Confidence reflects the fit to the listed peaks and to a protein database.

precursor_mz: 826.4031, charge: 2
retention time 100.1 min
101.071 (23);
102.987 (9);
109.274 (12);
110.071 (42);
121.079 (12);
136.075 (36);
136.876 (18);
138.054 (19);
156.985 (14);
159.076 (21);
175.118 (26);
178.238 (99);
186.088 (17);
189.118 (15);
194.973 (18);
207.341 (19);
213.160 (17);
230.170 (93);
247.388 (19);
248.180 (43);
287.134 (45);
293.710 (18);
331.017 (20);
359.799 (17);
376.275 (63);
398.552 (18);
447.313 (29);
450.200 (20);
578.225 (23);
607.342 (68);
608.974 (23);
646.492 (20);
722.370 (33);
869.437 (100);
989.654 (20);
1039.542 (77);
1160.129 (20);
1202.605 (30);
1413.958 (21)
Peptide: TGQYYGIFDC[Carbamidomethyl]AK[TMT6plex]
Certainty: 99%
Alternatives: nothing close
Formula: C72[13C]4H111N16[15N]O22S; Calculated mass: 1650.7915 Da; Explained intensity: 53%; Bonds covered: 9 of 11; From protein: EF-hand domain-containing protein (SLC25A24, A0ABI7Y9C3); Protein positions: 321-332; Organism: Felis catus; Order taken from the database: T1-G2, G6-I7
Marked peaks:
101.071  immonium Q
136.075  immonium Y
159.076  b_2
186.088  internal-GQ
230.170  tag ion
287.134  b_3
376.275  y_1
447.313  y_2
450.200  b_4
607.342  y_3
722.370  y_4
869.437  y_5
1039.542  y_7
1202.605  y_8

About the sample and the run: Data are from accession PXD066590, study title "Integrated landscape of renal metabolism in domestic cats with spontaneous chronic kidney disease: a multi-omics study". Sample species: Felis catus. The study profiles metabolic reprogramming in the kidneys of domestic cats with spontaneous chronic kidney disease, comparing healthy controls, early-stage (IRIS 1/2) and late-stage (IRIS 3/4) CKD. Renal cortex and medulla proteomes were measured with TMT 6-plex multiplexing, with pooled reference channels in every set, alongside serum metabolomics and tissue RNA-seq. Sample conditions: material: kidney cortex. The protein sample was treated with trypsin for digestion. MS used: Orbitrap Fusion Lumos.